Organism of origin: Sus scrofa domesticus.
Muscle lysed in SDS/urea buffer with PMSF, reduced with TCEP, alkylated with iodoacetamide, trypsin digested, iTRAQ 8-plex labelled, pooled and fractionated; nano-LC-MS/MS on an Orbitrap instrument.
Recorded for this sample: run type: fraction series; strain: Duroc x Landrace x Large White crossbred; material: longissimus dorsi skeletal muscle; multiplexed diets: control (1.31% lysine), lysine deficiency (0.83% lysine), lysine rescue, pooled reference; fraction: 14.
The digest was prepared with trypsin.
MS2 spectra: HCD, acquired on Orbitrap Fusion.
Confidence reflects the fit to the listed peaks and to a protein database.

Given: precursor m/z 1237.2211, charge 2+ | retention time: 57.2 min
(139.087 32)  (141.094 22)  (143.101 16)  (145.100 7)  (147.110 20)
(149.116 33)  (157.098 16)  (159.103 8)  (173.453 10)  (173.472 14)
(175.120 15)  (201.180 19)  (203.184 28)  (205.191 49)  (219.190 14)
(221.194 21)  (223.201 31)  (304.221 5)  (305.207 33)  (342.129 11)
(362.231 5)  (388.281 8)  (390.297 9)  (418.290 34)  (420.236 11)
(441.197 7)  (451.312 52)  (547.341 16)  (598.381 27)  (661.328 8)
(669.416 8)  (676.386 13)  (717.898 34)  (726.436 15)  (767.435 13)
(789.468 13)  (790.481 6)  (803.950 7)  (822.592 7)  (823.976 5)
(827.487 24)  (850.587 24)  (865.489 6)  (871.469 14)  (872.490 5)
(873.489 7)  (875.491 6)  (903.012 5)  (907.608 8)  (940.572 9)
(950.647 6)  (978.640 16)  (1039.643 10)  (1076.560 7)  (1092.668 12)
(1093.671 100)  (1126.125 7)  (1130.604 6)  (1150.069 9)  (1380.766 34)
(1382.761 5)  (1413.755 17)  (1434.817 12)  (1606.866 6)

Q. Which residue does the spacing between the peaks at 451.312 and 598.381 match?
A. The observed gap, 147.069, agrees with the residue mass of phenylalanine (F), 147.068.

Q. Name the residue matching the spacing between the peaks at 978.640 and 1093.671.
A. A residue mass of 115.027, that of aspartate (D), matches the observed gap of 115.031.

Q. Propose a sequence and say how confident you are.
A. (itraq8)-LK(itraq8)GADPEDVITGAFK(itraq8) (confidence 0.99)

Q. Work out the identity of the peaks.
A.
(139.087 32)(unknown)  (141.094 22)(unknown)  (143.101 16)(unknown)  (145.100 7)(unknown)  (147.110 20)(unknown)
(149.116 33)(unknown)  (157.098 16)(unknown)  (159.103 8)(unknown)  (173.453 10)(unknown)  (173.472 14)(unknown)
(175.120 15)(unknown)  (201.180 19)(unknown)  (203.184 28)(unknown)  (205.191 49)(unknown)  (219.190 14)(unknown)
(221.194 21)(unknown)  (223.201 31)(unknown)  (304.221 5)(unknown)  (305.207 33)(cleaved tag)  (342.129 11)(internal DPE)
(362.231 5)(unknown)  (388.281 8)(unknown)  (390.297 9)(a1)  (418.290 34)(b1)  (420.236 11)(unknown)
(441.197 7)(internal PEDV)  (451.312 52)(y1)  (547.341 16)(unknown)  (598.381 27)(y2)  (661.328 8)(unknown)
(669.416 8)(y3)  (676.386 13)(internal K(itraq8)GAD)  (717.898 34)(b8^2+)  (726.436 15)(y4)  (767.435 13)(b9^2+)
(789.468 13)(unknown)  (790.481 6)(unknown)  (803.950 7)(unknown)  (822.592 7)(a2)  (823.976 5)(b10^2+)
(827.487 24)(y5)  (850.587 24)(b2)  (865.489 6)(b11-18^2+)  (871.469 14)(unknown)  (872.490 5)(unknown)
(873.489 7)(unknown)  (875.491 6)(unknown)  (903.012 5)(b12^2+)  (907.608 8)(b3)  (940.572 9)(y6)
(950.647 6)(a4)  (978.640 16)(b4)  (1039.643 10)(y7)  (1076.560 7)(unknown)  (1092.668 12)(unknown)
(1093.671 100)(b5)  (1126.125 7)(unknown)  (1130.604 6)(unknown)  (1150.069 9)(unknown)  (1380.766 34)(y10)
(1382.761 5)(unknown)  (1413.755 17)(unknown)  (1434.817 12)(unknown)  (1606.866 6)(unknown)

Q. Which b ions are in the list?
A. b1, b2, b3, b4, b5, b8, b9, b10 and b12.

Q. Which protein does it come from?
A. Myosin light chain 11 (MYL11, A0A5G2RLS9), residues 131 to 145; it is shared, with other genes numbering 2.

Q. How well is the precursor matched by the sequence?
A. With a calculated m/z of 1237.2251, the error comes to -3.2 ppm.

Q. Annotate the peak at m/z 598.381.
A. m/z 598.381 = y2; the last 2 residues (FK), charge 1+.